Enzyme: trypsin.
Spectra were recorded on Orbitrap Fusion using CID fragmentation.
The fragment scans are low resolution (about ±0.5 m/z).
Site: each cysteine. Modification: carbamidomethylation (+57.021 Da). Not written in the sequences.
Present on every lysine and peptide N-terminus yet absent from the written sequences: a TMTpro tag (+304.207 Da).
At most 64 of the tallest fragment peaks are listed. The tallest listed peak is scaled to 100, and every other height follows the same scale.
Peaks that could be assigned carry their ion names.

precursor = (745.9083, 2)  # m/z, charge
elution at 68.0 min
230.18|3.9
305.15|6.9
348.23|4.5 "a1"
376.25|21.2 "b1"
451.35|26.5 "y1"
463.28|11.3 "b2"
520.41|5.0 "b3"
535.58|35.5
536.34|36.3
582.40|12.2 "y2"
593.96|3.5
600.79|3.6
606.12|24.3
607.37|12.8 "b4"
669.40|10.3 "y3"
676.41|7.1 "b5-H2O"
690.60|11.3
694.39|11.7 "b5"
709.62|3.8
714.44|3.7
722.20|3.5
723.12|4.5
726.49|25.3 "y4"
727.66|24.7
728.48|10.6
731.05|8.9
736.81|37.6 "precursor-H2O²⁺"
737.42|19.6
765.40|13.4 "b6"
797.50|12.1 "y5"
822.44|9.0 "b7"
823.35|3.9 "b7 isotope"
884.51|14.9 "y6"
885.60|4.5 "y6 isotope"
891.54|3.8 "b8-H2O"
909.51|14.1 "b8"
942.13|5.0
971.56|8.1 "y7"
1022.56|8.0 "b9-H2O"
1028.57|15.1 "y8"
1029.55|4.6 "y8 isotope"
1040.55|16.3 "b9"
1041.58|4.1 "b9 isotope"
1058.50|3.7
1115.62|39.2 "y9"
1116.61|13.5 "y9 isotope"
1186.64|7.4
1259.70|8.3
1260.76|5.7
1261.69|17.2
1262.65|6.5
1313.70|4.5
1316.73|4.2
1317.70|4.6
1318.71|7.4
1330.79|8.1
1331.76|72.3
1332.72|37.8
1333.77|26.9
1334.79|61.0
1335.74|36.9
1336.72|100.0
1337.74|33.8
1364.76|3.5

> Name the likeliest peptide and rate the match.
ASGSSAGSMK
Estimated probability: 0.99

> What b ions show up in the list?
b1, b2, b3, b4, b5, b6, b7, b8 and b9.